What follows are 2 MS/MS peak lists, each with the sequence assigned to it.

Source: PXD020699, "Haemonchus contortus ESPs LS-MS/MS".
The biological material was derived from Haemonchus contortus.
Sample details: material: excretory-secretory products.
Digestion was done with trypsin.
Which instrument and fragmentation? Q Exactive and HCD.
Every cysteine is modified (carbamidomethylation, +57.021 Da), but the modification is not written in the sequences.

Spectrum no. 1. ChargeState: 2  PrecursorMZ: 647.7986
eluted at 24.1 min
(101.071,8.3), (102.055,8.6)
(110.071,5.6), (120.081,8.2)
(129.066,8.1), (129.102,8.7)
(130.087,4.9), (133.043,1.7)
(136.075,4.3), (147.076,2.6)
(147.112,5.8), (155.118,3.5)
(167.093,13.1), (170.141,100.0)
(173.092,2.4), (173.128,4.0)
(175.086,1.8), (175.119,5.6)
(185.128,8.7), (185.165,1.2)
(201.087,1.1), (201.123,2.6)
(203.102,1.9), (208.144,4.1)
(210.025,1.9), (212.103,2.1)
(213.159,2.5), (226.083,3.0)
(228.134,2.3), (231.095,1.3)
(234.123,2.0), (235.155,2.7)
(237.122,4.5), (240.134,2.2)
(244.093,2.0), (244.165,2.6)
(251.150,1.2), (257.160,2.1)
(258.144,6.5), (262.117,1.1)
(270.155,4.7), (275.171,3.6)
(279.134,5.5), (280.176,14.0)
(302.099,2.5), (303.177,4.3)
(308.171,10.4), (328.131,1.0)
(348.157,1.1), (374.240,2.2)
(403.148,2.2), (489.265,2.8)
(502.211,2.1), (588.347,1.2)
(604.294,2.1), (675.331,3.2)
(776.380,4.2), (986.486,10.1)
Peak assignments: 147.112 (y1+ +K), 275.171 (y2+ +Q), 374.240 (y3+ +V), 489.265 (y4+ +D), 604.294 (y5+ +D), 675.331 (y6+ +A), 776.380 (y7+ +T), 129.066 (b2+ +GA), 129.102 (y1-H2O+), 130.087 (y1-NH3+), 257.160 (y2-H2O+), 258.144 (y2-NH3+), 101.071 (a2+), 102.055 (imm. E), 120.081 (imm. F)
Proposed peptide: GAENFTADDVQK
Confidence: confident

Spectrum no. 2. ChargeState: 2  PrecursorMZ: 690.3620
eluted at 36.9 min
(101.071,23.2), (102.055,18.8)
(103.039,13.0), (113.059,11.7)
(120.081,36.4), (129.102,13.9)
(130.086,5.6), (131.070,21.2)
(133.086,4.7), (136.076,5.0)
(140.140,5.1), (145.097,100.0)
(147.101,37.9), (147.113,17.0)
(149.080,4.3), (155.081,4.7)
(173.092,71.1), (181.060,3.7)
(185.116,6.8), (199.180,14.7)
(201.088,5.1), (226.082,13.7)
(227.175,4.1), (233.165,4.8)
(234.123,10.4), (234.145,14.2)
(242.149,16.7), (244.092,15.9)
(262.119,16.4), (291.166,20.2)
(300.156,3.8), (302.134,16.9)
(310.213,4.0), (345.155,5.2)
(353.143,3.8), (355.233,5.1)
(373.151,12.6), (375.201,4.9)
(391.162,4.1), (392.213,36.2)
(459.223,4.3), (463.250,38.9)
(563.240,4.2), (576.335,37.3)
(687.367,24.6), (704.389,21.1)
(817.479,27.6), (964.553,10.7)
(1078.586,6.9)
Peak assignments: 147.113 (y1+ +K), 234.145 (y2+ +S), 291.166 (y3+ +G), 392.213 (y4+ +T), 463.250 (y5+ +A), 576.335 (y6+ +L), 704.389 (y7+ +Q), 817.479 (y8+ +L), 964.553 (y9+ +F), 1078.586 (y10+ +N), 173.092 (b2+ +TA), 302.134 (b3+ +E), 563.240 (b5+ +NF), 129.102 (y1-H2O+), 130.086 (y1-NH3+), 687.367 (y7-NH3+), 155.081 (b2-H2O+), 145.097 (a2+), 201.088 (AE internal), 226.082 (EN-H2O internal), 234.123 (NF-CO internal), 242.149 (LQ internal), 244.092 (EN internal), 262.119 (NF internal), 355.233 (LQL internal), 373.151 (ENF-H2O internal), 375.201 (NFL internal), 391.162 (ENF internal), 101.071 (imm. Q), 102.055 (imm. E), 120.081 (imm. F)
Proposed peptide: TAENFLQLATGSK
Confidence: confident